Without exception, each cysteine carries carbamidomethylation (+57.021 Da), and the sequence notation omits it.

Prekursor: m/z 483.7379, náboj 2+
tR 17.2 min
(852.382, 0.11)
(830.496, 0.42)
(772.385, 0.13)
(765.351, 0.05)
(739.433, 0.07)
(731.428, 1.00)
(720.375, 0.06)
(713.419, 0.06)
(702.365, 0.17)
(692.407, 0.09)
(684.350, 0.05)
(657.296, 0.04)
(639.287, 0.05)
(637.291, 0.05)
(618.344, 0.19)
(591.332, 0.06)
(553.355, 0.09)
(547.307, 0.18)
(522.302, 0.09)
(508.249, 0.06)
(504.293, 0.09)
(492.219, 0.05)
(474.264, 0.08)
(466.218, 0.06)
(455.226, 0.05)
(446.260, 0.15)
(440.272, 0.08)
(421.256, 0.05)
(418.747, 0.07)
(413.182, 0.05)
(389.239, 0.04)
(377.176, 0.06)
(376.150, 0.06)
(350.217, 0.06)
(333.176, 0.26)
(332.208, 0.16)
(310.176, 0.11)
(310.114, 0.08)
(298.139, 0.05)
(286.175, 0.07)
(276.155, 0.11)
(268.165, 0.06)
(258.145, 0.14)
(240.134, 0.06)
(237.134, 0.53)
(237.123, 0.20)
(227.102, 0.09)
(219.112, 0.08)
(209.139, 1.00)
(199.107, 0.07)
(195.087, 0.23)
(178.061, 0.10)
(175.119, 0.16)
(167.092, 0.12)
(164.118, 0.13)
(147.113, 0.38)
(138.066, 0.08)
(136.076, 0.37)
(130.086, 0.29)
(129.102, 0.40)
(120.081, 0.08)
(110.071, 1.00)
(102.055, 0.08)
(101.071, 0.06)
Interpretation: GHDVTFYK
Certainty: 99%
Modifications: none; Bonds covered: 5 of 7; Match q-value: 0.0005; From protein: V-type immunoglobulin domain-containing suppressor of T-cell activation (VSIR, Q9H7M9); Residues: 63-70; Organism: Homo sapiens
Labelled peaks: imm(H) (110.071), imm(F) (120.081), y1-H2O+ (129.102), y1-NH3+ (130.086), imm(Y) (136.076), y1+ (147.113), a2+ (167.092), b2+ (195.087), b3+ (310.114), y2+ (310.176), y7++ (455.226), b5-H2O+ (492.219), b6-H2O+ (639.287), b6+ (657.296), y6+ (772.385)
Probable co-eluting peptide: HVLATLGEK (2+, m/z 484.28): b2+ (237.134), y2+ (276.155), y3+ (333.176), b3+ (350.217), b4+ (421.256), y4+ (446.260), b5+ (522.302), y5+ (547.307), y6+ (618.344), b7+ (692.407), y7+ (731.428), y8+ (830.496)

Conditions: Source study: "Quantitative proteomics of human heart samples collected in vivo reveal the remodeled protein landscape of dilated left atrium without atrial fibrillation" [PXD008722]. The material is from Homo sapiens. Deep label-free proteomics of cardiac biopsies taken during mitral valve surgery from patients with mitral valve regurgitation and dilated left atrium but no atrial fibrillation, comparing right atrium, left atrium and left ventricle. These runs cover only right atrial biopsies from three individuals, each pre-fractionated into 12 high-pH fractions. Experimental condition: material: right atrium biopsy; clinical group: mitral valve regurgitation; fraction: 1. The digesting enzyme was trypsin. Spectra were acquired by HCD fragmentation; the instrument was Q Exactive.